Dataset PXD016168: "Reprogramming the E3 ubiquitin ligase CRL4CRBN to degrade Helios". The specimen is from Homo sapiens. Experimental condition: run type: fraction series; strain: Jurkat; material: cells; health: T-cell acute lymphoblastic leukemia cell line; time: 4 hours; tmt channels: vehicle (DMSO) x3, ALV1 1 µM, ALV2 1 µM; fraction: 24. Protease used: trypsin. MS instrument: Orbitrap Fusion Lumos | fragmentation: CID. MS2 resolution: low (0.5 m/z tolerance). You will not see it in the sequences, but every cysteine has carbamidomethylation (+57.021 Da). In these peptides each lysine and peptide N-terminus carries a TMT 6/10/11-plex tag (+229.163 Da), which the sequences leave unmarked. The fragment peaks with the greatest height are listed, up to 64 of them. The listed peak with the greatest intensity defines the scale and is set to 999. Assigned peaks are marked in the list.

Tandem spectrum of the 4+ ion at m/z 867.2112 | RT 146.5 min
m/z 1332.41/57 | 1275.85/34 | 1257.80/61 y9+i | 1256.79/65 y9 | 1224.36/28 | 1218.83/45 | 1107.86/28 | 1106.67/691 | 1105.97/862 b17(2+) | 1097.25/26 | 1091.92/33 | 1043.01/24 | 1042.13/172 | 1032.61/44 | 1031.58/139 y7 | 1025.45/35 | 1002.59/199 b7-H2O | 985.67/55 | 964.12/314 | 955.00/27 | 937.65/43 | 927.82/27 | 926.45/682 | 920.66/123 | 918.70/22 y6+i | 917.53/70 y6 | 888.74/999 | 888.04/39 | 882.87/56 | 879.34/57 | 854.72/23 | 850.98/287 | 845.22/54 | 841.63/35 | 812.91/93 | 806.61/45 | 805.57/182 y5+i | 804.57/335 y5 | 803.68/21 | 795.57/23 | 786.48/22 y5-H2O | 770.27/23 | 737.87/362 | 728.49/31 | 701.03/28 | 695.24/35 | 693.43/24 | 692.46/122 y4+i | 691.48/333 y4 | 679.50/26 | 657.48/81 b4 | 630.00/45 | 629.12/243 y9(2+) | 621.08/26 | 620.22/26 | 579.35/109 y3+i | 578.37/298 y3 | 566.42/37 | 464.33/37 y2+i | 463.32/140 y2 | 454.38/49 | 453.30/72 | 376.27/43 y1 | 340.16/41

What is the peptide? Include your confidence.
AVQELHLSCGYTHQDLQPQNILIDSK (99%)

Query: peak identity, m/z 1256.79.
At m/z 1256.79: y9, corresponding to the last 9 residues (PQNILIDSK), charge 1+.

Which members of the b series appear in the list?
b4 and b17.

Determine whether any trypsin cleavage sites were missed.
None.